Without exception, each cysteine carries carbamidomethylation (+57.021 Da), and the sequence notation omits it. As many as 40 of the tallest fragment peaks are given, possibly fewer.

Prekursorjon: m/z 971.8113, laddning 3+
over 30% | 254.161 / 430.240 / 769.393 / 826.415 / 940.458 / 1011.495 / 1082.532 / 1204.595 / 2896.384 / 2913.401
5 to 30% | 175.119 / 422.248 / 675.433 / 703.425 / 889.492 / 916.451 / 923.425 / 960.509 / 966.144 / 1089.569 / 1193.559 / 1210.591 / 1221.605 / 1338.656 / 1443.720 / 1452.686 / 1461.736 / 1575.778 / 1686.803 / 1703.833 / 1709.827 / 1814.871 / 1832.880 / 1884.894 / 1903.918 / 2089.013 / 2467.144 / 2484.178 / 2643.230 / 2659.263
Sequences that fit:
* PRPAPAIGEAEDKENQQAANGPNQPSAR	confident
Mods: none; Monoisotopic mass: 2912.4125 Da; Mass error: -0.2 ppm; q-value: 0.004; Precursor neutral mass: 2912.412 Da; Residues whose order the peaks leave open: P1-R2, P3-A4, P5-I7, G8-E9, A10-E11, K13-E14, P22-Q24, P25-A27
Explained peaks:
mz,ion
2913.40,precursor
1011.50,y10
430.24,y4
826.42,y8
1082.53,y11
940.46,y9
1204.60,b12
254.16,b2
769.39,y7
1210.59,y12
1089.57,b11
1443.72,b14-H2O
1452.69,y14
1703.83,b16
1461.74,b14
1575.78,b15
2484.18,b24
889.49,b9
703.43,b7
1814.87,b17-NH3
966.14,precursor-NH3^3
1338.66,y13
422.25,b4
1193.56,y12-NH3
1709.83,y16
2467.14,b24-NH3
175.12,y1
2643.23,y26-NH3
1686.80,b16-NH3
675.43,a7
923.43,y9-NH3
916.45,b17^2

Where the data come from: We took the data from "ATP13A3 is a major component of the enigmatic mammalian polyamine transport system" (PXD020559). The specimen is from Cricetulus griseus. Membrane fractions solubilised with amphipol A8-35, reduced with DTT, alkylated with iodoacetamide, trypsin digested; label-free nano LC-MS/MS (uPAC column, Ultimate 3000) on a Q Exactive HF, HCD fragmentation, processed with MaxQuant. Conditions of this sample: strain: CHO cells; material: cells; extract: membrane fraction. The digest was prepared with trypsin. Recorded on Q Exactive HF. Fragment peaks have been charge-reduced to 1+ wherever their charge could be determined.